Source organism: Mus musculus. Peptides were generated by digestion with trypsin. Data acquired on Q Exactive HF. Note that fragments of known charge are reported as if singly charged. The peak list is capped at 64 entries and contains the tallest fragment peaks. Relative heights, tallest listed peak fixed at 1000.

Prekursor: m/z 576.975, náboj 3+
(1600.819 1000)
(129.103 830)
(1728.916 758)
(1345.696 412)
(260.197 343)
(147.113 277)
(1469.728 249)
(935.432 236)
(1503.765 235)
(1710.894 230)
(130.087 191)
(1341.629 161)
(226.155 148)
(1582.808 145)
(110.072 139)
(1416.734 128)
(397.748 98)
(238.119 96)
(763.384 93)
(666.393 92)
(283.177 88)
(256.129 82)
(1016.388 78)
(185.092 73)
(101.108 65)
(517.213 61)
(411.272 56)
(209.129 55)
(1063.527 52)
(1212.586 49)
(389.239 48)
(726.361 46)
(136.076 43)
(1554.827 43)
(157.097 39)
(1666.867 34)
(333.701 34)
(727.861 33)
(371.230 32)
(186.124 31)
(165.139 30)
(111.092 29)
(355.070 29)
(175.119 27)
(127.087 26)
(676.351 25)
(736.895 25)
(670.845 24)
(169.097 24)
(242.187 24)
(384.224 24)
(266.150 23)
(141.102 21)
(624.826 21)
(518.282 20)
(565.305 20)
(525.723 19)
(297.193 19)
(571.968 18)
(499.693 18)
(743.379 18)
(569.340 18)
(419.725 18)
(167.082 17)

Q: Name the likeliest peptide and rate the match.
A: KPSAPK[Carbamidomethyl]KGDSSAEELK
Conf.: very likely, 90%

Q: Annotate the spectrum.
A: a1 (101.108) | y1-H2O (129.103) | y1-NH3 (130.087) | internal AP-CO (141.102) | y1 (147.113) | b3 2+ (157.097) | internal PS-H2O (167.082) | internal AP (169.097) | internal PS (185.092) | internal KG (186.124) | b2-NH3 (209.129) | b2 (226.155) | internal PSA-H2O (238.119) | y2-H2O (242.187) | internal PSA (256.129) | y2 (260.197) | internal PK[Carbamidomethyl] (283.177) | b6 2+ (333.701) | y3-H2O (371.230) | b4 (384.224) | y3 (389.239) | b7 2+ (397.748) | internal PK[Carbamidomethyl]K (411.272) | y4 (518.282) | y11 2+ (624.826) | b6 (666.393) | b13 2+ (670.845) | y6 (676.351) | b14-H2O 2+ (726.361) | y14-H2O 2+ (743.379) | y7 (763.384) | y9 (935.432) | y10 (1063.527) | y12 (1345.696) | y13 (1416.734) | b14 (1469.728) | y14 (1503.765) | b15 (1582.808) | y15 (1600.819) | parent (1728.916)

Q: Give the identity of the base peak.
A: The annotation at m/z 1600.819 is y15, which stands for the last 15 residues (PSAPKKGDSSAEELK), charge 1+.

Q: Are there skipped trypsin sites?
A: 1 skipped, after K7.